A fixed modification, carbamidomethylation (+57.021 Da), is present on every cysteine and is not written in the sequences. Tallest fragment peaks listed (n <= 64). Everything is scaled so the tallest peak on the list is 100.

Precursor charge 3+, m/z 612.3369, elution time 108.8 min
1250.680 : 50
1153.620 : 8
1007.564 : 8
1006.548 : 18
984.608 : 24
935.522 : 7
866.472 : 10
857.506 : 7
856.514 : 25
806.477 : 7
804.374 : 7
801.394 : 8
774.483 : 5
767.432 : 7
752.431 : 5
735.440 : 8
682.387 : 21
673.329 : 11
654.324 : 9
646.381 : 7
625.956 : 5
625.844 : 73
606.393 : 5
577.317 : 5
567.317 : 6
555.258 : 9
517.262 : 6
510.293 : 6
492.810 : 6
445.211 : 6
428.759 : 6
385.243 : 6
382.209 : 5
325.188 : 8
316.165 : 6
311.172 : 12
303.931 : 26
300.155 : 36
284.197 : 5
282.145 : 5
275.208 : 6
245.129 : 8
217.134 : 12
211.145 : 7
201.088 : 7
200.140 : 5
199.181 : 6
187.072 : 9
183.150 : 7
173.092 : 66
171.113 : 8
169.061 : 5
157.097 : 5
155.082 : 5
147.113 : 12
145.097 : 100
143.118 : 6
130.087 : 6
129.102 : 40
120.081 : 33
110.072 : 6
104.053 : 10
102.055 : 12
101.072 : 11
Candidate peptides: {"TAEGLLPFAEAEAFLKK": 0.99}
Formula: C86H135N19O25 | Error: +0.7 ppm | Bond coverage: 10 of 16 | From protein: MAP7 domain-containing protein 1 (Map7d1, A2AJI0) | Position in protein: 818-834 | Measured neutral mass: 1833.989 Da | Order not shown by the fragments: T1-A2, G4-L6, F8-A9, A13-L15
Annotation: immonium E at 102.055, immonium F at 120.081, y1-H2O at 129.102, y1-NH3 at 130.087, GL-CO internal at 143.118, a2 at 145.097, y1 at 147.113, b2-H2O at 155.082, EG-H2O internal at 169.061, GL internal at 171.113, b2 at 173.092, LP-CO internal at 183.150, EG internal at 187.072, AE internal at 201.088, LP internal at 211.145, PF-CO internal at 217.134, PF internal at 245.129, y2 at 275.208, EGL-H2O internal at 282.145, GLL internal at 284.197, EGL internal at 300.155, PFA internal at 316.165, PFAE internal at 445.211, b6-H2O at 567.317, y10^2+ at 577.317, y5 at 606.393, y11^2+ at 625.844, y6 at 735.440, y14^2+ at 767.432, y7 at 806.477, y8 at 935.522, y10 at 1153.620, y11 at 1250.680
Further peaks fit a co-eluting peptide: KEGGLGPLNIPLLADVTK (3+, m/z 612.36): y6 at 646.381, b8 at 752.431, y8 at 856.514, b9 at 866.472

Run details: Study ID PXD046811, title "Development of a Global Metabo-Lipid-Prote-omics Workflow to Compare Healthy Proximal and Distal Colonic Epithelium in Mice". Organism of origin: Mus musculus. Sample details: genotype: wild type; health: healthy. Digestion: trypsin. The instrument was Q Exactive HF-X, and the fragmentation method was HCD.